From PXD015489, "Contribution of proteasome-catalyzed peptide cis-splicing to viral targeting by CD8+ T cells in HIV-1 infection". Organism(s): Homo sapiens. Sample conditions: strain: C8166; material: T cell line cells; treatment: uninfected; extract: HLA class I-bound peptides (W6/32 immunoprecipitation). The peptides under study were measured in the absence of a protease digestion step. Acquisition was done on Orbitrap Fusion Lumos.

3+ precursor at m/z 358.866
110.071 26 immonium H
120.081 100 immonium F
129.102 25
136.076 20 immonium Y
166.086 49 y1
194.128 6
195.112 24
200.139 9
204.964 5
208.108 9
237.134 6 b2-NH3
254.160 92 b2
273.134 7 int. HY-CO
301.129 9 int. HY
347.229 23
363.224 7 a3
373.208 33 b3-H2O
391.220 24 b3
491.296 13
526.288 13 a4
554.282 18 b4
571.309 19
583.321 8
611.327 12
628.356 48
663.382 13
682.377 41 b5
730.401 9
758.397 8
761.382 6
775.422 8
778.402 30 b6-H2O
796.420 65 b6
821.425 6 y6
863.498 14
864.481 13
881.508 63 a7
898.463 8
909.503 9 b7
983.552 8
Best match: RPHYKNLF
Posterior probability: 99%
Modified residues: none
Share of listed intensity explained: 68%
Bonds covered: 6 of 7
Stretches of unproven order: R1-P2